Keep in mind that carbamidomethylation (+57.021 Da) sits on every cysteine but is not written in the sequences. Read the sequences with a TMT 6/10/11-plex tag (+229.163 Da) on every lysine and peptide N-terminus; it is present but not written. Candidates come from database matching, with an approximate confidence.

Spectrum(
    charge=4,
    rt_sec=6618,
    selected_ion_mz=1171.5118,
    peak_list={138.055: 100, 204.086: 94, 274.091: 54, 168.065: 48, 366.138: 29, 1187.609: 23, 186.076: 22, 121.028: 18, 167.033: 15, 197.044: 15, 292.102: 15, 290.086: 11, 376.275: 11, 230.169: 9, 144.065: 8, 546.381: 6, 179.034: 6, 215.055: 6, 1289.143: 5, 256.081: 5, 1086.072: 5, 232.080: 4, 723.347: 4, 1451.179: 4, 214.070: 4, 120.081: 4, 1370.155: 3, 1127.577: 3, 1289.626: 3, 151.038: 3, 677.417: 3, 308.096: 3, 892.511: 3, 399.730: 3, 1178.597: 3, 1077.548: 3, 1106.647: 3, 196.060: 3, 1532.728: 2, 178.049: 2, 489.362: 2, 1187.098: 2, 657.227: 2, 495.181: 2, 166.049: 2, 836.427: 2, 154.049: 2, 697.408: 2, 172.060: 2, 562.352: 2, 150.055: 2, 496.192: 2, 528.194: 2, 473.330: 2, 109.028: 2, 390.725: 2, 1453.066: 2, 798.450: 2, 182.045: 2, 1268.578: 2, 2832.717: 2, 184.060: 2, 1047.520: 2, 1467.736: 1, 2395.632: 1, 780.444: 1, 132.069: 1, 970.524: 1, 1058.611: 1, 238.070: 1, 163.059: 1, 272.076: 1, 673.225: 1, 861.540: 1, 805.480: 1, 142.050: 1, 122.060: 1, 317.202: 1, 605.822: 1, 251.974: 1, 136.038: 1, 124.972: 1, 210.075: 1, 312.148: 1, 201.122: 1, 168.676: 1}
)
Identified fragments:
376.28: y1 +K
489.36: y2 +I
546.38: y3 +G
677.42: y4 +M
805.48: y5 +Q
892.51: y6 +S
1106.65: y8 +TL
317.20: b1 +S
723.35: b4 +NYE
836.43: b5 +L
138.06: ox HexNAc fragment
144.07: ox HexNAc fragment
168.07: ox HexNAc-2H2O
186.08: ox HexNAc-H2O
204.09: ox HexNAc
274.09: ox NeuAc-H2O
290.09: ox NeuGc-H2O
292.10: ox NeuAc
308.10: ox NeuGc
366.14: ox HexHexNAc
528.19: ox Hex2HexNAc
657.23: ox HexHexNAcNeuAc
1086.07: Y0++
1187.61: Y1++
1289.14: Y2++
201.12: internal LS
230.17: intact tag
Leading candidate: SNYELN(+2511.86)DTLSQMGIK
Estimated confidence: 90%
Calculated mass: 4681.9973 Da | Share of listed intensity explained: 73% | Backbone bonds with an ion: 10 of 14 | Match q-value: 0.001 | Neutral mass: 4682.018 Da

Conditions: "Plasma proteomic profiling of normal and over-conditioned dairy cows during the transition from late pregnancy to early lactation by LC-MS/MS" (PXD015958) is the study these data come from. The sample comes from Bos taurus. The study asks how the plasma proteome of dairy cows changes during the transition from late pregnancy to early lactation, and whether it differs between over-conditioned (high body condition score) and normal cows. Plasma from 5 cows per group at days -49, +7 and +21 relative to calving was measured by TMT 10plex quantitative proteomics, with a pooled internal standard in each plex. Recorded for this sample: strain: Holstein; material: blood plasma. The sample was digested using trypsin. Mass spectrometer: Q Exactive Plus.